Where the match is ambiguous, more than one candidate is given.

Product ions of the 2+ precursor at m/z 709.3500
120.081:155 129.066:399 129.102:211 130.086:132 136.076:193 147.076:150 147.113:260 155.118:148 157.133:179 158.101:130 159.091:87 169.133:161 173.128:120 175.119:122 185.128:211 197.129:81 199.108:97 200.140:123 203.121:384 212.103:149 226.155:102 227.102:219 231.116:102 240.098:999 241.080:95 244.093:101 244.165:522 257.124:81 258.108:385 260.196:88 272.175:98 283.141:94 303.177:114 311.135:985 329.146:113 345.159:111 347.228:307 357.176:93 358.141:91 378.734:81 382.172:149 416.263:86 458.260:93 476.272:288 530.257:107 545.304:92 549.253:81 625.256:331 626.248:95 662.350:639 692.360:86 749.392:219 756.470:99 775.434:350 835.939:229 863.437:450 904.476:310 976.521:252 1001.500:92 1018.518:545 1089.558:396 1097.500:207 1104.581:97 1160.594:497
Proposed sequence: EQAANEIWESIK
How sure: 99%
Mods: none; Molecular formula: C62H96N16O22; Precursor mass error: -2.2 ppm; Protein: Ubiquitin-like modifier-activating enzyme ATG7 (ATG7, O95352); Residues: 106-117; Protein's organism: Homo sapiens
Peak assignments:
| m/z | ion |
|---|---|
| 147.113 | y1 |
| 260.196 | y2 |
| 347.228 | y3 |
| 476.272 | y4 |
| 662.350 | y5 |
| 775.434 | y6 |
| 904.476 | y7 |
| 1018.518 | y8 |
| 1089.558 | y9 |
| 1160.594 | y10 |
| 258.108 | b2 |
| 329.146 | b3 |
| 129.102 | y1-18 |
| 130.086 | y1-17 |
| 458.260 | y4-18 |
| 1001.500 | y8-17 |
| 240.098 | b2-18 |
| 241.080 | b2-17 |
| 311.135 | b3-18 |
| 382.172 | b4-18 |
| 625.256 | b6-18 |
| 244.093 | internal NE |
| 257.124 | internal AAN |
| 357.176 | internal NEI |
| 159.091 | imm(W) |

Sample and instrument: Sample organism: Homo sapiens. Ion dissociation was performed by HCD.